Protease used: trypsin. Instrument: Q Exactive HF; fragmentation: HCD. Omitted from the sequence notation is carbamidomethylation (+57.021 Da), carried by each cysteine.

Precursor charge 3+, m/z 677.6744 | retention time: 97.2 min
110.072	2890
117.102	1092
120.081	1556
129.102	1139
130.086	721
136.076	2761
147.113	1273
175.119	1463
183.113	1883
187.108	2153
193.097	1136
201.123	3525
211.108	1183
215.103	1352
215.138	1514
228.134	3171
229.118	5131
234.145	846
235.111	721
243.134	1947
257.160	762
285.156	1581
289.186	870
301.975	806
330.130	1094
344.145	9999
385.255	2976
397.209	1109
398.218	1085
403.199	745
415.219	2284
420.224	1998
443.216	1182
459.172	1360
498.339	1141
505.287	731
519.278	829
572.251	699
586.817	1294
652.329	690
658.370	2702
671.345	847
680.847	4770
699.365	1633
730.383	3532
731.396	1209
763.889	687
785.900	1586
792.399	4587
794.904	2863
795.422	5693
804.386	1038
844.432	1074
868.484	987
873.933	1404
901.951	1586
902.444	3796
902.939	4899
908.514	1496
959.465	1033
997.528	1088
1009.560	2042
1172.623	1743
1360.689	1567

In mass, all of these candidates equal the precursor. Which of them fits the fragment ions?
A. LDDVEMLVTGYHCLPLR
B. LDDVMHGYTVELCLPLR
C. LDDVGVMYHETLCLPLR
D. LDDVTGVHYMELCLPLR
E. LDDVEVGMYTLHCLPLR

LDDVEVGMYTLHCLPLR (E). Compare the matched b and y ions: 15 for A, 11 for B, 11 for C, 11 for D and 23 for E.

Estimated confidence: almost certain
Fragment matches:
344.145: b3
795.422: y6
229.118: b2
680.847: y11++
730.383: y12++
201.123: a2
385.255: y3
110.072: Imm-H
794.904: y13++
136.076: Imm-Y
658.370: y5
415.219: a4
187.108: int. DV-CO
1009.560: y8
1172.623: y9
785.900: y13-H2O++
901.951: y15++
1360.689: y11
215.138: int. TL
908.514: y7
175.119: y1
459.172: int. DDVE
215.103: int. DV
586.817: y9++
211.108: b2-H2O
443.216: b4
498.339: y4
330.130: int. DDV
398.218: y6++
844.432: y14++
959.465: y16++
505.287: y8++
572.251: b5
652.329: y10++